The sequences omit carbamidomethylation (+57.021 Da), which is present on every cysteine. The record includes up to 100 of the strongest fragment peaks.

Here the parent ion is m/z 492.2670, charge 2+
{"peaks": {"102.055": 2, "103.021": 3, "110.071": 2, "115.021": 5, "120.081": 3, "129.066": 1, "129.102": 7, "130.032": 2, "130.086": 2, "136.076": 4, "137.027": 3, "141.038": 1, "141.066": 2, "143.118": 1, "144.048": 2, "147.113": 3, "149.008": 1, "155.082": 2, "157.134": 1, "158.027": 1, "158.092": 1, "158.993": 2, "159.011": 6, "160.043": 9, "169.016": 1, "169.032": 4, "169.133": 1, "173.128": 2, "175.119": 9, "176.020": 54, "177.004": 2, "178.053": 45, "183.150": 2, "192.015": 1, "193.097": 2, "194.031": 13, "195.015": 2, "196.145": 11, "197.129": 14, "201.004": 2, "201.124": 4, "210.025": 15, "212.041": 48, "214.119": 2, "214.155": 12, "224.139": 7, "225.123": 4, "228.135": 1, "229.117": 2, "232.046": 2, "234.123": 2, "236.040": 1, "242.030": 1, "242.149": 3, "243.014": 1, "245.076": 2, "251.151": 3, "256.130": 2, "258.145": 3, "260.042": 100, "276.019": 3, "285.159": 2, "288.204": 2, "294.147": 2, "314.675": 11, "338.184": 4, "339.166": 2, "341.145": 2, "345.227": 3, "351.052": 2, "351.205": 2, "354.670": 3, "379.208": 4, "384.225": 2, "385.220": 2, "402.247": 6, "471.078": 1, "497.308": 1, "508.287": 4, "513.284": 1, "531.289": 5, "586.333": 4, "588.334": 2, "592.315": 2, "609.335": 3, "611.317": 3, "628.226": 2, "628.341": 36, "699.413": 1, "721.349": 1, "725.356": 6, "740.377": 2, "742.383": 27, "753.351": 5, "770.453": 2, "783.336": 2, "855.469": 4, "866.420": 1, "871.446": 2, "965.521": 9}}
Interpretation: QLNPENIR (confidence 0.99)
PTMs: none; Calculated monoisotopic mass: 982.5196 Da; Precursor mass error: -0.1 ppm; Observed mass: 982.519 Da
Interpreted peaks: 175.119 = y_1 | 288.204 = y_2 | 402.247 = y_3 | 531.289 = y_4 | 628.341 = y_5 | 314.675 = y_5²⁺ | 742.383 = y_6 | 855.469 = y_7 | 242.149 = b_2 | 158.092 = y_1-NH3 | 385.220 = y_3-NH3 | 611.317 = y_5-NH3 | 725.356 = y_6-NH3 | 224.139 = b_2-H2O | 225.123 = b_2-NH3 | 338.184 = b_3-H2O | 339.166 = b_3-NH3 | 214.155 = a_2 | 341.145 = internal NPE | 102.055 = E immonium

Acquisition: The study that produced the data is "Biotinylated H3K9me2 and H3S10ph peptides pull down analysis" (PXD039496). The sample derives from Mus musculus. Mouse spermatogonial stem cells were differentiated in vitro for 48 h by co-culture with testicular somatic cells, and lysates were used for pull-down with biotinylated histone H3 peptides. Unmodified H3, H3K9me2 and H3S10ph peptide baits (three replicates each) were compared to identify modification-specific binding proteins. Recorded for this sample: strain: EGFP-SSC cell line; material: spermatogonial stem cell lysate; time: 48 h differentiation co-culture; extract: biotin-streptavidin peptide pull-down, on-bead digest. Peptides were generated by digestion with trypsin. What were the spectra measured on? Orbitrap Fusion Lumos. Where isotope peaks gave a fragment's charge, it was converted to its singly charged m/z.